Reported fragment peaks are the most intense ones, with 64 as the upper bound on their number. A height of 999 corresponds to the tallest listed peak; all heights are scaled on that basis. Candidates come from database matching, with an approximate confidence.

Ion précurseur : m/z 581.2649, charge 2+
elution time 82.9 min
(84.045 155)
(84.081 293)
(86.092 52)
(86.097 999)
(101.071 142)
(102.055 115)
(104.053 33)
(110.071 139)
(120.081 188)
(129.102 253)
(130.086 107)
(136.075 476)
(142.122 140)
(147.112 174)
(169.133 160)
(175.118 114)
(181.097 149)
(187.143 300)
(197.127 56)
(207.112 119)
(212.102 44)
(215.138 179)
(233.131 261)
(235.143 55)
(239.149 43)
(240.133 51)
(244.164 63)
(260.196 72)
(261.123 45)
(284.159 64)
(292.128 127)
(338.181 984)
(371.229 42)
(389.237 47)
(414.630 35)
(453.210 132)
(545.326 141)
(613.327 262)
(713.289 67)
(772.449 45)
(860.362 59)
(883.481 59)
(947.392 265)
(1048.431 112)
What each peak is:
86.097,immonium L/I
338.181,y2
136.075,immonium Y
187.143,a2
947.392,y7
120.081,immonium F
215.138,b2
84.045,immonium E-H2O
453.210,y3
102.055,immonium E
175.118,y1
1048.431,y8
713.289,y5
284.159,b3-H2O
860.362,y6
197.127,b2-H2O
104.053,immonium M
Rank 1: ITSFMEN[+0.9840]YR - confident, 99%
Modifications: deamidation on N7
Calculated monoisotopic mass: 1160.5172 Da
Precursor error: -1.7 ppm
Intensity explained: 58%
Measured neutral mass: 1160.515 Da
Residues whose order the peaks leave open: M5-E6

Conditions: The digestion used trypsin. The mass spectrometer used for acquisition was Q Exactive Plus.